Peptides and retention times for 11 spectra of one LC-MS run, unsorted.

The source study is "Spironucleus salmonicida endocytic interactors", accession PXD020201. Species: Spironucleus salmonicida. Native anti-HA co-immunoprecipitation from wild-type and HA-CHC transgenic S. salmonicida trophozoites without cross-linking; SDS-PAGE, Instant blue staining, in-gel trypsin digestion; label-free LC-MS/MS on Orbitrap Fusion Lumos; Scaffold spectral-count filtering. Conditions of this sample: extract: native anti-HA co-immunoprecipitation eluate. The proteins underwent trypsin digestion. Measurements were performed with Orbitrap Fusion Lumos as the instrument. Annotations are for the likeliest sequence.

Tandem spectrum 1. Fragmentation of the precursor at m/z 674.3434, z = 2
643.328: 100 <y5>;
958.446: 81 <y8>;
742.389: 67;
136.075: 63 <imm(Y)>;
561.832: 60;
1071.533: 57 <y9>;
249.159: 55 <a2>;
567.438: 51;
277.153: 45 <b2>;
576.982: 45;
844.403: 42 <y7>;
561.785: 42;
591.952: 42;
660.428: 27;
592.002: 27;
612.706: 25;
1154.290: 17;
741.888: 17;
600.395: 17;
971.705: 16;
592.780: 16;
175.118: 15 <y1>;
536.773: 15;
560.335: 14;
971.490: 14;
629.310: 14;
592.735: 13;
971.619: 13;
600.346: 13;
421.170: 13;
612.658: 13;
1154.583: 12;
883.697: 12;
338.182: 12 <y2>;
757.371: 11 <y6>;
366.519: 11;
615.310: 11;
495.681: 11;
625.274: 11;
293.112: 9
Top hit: LYLNSNPAHYR (0.99)
Elution time: 20.5 minutes

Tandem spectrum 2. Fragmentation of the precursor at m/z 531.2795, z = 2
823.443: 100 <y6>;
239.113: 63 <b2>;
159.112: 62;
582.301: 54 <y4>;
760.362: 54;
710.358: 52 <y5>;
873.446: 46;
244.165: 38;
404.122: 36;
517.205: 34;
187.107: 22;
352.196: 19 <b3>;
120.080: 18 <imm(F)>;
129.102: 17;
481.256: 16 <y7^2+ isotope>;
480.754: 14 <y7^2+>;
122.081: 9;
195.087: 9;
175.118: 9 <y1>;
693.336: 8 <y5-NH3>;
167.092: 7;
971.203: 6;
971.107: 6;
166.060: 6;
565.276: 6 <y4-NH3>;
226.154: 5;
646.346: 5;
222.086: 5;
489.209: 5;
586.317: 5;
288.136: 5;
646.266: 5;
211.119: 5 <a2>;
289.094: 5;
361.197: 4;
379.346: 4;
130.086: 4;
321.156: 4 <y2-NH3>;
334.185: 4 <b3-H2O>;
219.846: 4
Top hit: THLQPFYR (0.99)
Elution time: 20.9 minutes

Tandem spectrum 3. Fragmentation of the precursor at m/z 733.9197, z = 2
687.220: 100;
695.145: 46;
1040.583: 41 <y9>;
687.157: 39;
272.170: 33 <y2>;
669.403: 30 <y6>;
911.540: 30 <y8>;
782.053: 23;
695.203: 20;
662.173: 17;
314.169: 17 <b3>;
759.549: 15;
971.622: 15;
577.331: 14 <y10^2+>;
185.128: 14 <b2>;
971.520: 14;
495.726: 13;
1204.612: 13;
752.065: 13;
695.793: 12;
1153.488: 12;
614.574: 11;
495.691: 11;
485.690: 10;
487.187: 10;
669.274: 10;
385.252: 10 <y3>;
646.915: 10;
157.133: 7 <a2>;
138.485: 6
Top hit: ALELENKNAVIPR (0.99)
Elution time: 22.8 minutes

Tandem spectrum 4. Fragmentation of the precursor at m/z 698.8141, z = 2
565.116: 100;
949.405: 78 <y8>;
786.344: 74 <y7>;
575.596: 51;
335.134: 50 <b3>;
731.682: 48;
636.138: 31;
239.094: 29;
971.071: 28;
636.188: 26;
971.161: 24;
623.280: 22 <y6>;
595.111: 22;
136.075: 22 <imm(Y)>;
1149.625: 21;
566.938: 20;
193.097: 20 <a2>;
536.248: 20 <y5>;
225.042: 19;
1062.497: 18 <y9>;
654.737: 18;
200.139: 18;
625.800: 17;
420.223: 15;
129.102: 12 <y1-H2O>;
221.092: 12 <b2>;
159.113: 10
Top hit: GYNIYYSSGNMK (0.99)
Elution time: 22.5 minutes

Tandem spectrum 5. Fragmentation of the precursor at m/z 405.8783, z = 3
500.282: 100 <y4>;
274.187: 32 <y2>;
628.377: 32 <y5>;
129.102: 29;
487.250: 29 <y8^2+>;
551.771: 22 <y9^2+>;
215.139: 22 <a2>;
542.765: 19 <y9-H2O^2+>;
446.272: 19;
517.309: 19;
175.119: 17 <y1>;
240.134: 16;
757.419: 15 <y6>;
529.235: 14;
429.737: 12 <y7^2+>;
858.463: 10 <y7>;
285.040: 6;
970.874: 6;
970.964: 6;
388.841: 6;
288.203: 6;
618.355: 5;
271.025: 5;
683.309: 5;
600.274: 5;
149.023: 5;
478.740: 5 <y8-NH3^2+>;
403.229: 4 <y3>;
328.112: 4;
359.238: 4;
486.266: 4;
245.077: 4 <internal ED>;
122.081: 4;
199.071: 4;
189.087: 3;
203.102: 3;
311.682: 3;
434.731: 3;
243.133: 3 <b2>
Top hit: IEDTEKPEVR (0.99)
Elution time: 14.5 minutes

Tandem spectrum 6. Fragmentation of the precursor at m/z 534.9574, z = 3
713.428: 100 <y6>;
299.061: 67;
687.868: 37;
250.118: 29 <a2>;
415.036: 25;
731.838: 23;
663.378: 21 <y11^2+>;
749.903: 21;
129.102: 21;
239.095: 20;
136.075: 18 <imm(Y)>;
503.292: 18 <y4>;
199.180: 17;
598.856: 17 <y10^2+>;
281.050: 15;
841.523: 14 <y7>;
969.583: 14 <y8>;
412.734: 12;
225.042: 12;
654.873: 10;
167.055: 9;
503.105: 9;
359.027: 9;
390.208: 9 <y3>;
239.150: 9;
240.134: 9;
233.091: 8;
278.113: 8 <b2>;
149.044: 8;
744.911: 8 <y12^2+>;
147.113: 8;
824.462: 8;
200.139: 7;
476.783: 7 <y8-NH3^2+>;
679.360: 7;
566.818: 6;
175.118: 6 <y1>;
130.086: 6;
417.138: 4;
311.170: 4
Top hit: NYENIQKPIIQSR (0.99)
Elution time: 20.1 minutes

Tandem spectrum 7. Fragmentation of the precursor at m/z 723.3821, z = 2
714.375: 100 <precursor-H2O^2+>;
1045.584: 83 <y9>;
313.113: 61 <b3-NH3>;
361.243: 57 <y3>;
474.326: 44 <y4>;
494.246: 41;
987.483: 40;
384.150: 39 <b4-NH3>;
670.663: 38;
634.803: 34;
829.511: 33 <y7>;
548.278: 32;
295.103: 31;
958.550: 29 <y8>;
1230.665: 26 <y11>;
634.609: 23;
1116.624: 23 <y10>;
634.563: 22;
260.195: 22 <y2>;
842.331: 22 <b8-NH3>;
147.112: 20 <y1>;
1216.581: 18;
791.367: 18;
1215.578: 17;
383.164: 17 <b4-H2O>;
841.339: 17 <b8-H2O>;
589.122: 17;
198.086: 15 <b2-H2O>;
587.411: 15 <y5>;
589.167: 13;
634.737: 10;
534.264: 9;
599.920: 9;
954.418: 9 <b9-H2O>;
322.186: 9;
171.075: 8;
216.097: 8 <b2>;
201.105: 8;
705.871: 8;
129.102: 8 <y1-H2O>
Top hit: QSNASENQILTLK (0.99)
Elution time: 23.9 minutes

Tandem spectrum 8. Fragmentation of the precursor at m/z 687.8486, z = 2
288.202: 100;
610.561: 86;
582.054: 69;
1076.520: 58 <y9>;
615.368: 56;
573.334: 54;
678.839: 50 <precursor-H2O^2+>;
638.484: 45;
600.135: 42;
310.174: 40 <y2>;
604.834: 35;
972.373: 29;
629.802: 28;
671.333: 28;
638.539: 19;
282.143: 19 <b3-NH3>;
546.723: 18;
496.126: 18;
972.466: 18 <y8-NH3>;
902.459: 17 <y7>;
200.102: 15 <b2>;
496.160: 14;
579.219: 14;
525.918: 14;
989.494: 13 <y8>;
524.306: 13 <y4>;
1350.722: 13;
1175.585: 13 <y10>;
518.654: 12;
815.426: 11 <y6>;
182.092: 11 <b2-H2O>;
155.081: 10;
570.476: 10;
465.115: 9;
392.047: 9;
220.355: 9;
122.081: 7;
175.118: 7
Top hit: QAVSSSYQTIYK (0.99)
Elution time: 20.3 minutes

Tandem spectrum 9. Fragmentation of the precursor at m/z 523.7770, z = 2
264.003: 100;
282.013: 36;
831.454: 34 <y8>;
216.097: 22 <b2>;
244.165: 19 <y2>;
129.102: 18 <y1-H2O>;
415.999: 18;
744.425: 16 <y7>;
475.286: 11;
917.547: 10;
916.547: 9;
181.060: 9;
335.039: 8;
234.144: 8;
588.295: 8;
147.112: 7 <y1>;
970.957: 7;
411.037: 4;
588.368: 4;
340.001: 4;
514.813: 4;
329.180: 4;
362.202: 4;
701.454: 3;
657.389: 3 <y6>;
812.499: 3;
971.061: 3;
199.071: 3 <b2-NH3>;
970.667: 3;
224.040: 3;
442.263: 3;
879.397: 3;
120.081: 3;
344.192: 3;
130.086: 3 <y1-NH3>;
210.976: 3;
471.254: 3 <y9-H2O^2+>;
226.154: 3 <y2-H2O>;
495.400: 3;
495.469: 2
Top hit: SQSSSLNVPK (0.99)
Probable second peptide in the scan: KSQLIIQSK, charge 2, m/z 522.82; its peaks: 234.144 y2 | 344.192 b3 | 362.202 y3 | 475.286 y4 | 588.368 y5 | 701.454 y6 | 916.547 y8
Elution time: 17.2 minutes

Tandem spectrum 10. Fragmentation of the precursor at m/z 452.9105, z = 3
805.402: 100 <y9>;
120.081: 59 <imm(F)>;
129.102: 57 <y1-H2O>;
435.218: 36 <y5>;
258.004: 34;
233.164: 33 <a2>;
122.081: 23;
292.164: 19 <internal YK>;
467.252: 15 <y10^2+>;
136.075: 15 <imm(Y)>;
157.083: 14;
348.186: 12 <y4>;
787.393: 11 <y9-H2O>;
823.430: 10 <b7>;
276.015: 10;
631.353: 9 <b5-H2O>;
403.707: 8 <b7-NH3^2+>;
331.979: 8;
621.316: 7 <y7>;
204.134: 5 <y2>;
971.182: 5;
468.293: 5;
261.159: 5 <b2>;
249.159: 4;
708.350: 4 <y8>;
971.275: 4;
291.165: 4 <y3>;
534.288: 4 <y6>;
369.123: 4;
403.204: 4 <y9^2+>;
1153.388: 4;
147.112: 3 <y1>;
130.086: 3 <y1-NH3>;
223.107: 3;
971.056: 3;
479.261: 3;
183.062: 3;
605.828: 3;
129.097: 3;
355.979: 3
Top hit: FLYKPSSVSGSGK (0.99)
Elution time: 19.1 minutes

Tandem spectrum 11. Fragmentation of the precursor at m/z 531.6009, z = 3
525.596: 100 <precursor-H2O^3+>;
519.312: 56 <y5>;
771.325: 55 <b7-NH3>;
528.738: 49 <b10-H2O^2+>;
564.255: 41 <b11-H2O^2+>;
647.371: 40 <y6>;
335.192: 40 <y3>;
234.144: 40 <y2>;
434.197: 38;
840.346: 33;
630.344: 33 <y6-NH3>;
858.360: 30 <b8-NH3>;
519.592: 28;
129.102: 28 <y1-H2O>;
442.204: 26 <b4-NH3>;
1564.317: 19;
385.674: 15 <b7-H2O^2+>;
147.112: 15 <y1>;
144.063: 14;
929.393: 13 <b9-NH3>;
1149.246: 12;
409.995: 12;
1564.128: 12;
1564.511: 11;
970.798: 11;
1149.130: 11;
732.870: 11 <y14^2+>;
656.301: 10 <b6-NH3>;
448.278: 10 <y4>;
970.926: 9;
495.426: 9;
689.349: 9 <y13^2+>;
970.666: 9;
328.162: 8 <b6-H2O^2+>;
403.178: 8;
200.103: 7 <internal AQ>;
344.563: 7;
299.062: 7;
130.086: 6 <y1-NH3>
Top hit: QSSRVDDSAQALTSK (0.99)
Elution time: 16.1 minutes